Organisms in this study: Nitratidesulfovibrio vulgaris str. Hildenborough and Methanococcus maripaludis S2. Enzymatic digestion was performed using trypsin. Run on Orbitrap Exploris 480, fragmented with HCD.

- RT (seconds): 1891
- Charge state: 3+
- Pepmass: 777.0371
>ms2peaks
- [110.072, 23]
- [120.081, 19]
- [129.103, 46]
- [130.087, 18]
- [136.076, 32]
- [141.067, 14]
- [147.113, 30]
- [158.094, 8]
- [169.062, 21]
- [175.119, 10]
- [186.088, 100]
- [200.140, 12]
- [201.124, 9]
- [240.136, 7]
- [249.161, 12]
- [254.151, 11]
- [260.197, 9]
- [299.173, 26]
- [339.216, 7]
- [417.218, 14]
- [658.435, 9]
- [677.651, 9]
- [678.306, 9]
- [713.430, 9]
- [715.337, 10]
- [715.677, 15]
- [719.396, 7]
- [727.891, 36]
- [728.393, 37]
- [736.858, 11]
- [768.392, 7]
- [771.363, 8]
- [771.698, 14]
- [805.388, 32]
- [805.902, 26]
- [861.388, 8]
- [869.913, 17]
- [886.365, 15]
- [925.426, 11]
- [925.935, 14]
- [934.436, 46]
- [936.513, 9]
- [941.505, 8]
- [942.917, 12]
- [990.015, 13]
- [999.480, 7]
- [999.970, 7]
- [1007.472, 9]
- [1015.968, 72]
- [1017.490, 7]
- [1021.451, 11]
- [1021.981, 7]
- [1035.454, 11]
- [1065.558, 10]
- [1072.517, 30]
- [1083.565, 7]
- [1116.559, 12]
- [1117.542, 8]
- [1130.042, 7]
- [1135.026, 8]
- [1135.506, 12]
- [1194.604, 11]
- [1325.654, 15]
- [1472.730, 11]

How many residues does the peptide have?
The peptide is 18 residues long.

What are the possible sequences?
ANLYEEHFMEEYDRELIK, confident, 99%

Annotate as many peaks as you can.
110.072 → imm. H
120.081 → imm. F
129.103 → y1-18
130.087 → y1-17
136.076 → imm. Y
147.113 → y1
158.094 → a2
169.062 → b2-17
186.088 → b2
260.197 → y2
299.173 → b3
658.435 → y5
677.651 → y15^3+
715.337 → y16^3+
715.677 → y16^3+ 13C
736.858 → y11^2+
771.363 → precursor-17^3+
771.698 → precursor-17^3+ 13C
805.388 → y12^2+
861.388 → y13-17^2+
869.913 → y13^2+
925.426 → y14-18^2+
925.935 → y14-17^2+
934.436 → y14^2+
936.513 → y7
1015.968 → y15^2+
1035.454 → b16^2+
1065.558 → y8
1072.517 → y16^2+
1135.506 → b9
1194.604 → y9
1325.654 → y10
1472.730 → y11